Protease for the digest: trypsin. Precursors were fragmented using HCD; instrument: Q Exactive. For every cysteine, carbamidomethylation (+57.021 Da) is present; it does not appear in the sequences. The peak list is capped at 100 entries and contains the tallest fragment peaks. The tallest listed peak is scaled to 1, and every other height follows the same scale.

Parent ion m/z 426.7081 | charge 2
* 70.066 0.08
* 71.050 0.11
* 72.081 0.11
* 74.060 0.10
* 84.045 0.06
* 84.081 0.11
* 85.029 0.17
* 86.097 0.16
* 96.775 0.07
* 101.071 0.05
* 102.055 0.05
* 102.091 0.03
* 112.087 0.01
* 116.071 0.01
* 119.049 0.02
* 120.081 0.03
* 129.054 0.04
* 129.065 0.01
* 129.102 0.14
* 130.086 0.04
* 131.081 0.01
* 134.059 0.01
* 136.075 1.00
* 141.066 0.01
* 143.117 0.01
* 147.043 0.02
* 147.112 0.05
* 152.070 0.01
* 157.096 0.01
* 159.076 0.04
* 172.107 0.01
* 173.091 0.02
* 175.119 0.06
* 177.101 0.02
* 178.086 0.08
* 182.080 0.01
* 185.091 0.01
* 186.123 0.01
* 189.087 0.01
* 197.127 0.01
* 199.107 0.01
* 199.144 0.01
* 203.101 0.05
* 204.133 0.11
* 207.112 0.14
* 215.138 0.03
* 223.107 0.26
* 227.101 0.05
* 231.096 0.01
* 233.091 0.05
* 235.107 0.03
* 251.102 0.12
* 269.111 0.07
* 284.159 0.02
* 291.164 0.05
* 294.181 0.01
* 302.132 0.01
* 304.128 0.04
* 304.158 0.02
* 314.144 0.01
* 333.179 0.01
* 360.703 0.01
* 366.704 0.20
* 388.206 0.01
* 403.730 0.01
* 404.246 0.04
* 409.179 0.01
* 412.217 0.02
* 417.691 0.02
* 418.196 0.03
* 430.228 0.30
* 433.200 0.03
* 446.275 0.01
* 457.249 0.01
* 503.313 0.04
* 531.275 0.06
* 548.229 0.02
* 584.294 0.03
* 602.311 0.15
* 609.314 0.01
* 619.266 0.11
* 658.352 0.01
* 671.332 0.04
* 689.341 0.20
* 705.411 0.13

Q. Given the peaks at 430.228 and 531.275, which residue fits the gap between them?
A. Gap: 101.047 | Match: threonine (T) | Residue mass: 101.048

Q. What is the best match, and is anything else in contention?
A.
* YSATPEGK (prob. 99%)

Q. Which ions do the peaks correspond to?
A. P immonium = 70.066 | T immonium = 74.060 | E-H2O immonium = 84.045 | K-NH3 immonium = 84.081 | E immonium = 102.055 | y_1-H2O = 129.102 | y_1-NH3 = 130.086 | SA-CO internal = 131.081 | Y immonium = 136.075 | SA-H2O internal = 141.066 | y_1 = 147.112 | SA internal = 159.076 | AT internal = 173.091 | y_2-H2O = 186.123 | TP internal = 199.107 | y_2 = 204.133 | a_2 = 223.107 | PE internal = 227.101 | b_2-H2O = 233.091 | b_2 = 251.102 | b_3-H2O = 304.128 | y_3 = 333.179 | y_4-H2O = 412.217 | prec-NH3²⁺ = 418.196 | y_4 = 430.228 | y_5 = 531.275 | y_6 = 602.311 | y_7-H2O = 671.332 | y_7 = 689.341